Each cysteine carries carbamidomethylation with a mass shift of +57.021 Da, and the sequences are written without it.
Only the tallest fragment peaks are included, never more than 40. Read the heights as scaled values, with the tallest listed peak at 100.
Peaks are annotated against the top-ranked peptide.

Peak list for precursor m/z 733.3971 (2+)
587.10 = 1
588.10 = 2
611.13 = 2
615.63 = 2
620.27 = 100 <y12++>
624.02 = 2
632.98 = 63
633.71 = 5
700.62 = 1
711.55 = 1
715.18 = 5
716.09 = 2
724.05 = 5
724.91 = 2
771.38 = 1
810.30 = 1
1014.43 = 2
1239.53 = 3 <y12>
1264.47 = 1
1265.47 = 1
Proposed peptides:
  IIPQGADSTM[Oxidation]LATK[Label:2H(4)] [0.55]
Observed mass: 1464.780 Da

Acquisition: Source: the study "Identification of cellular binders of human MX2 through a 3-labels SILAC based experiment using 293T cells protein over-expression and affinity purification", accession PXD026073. Organism of origin: Homo sapiens. Recorded for this sample: strain: 293T; material: cell lysate; extract: streptavidin affinity purification. The protease here was trypsin. Spectrometer: LTQ Orbitrap Velos. The fragment scans are low resolution (about ±0.5 m/z).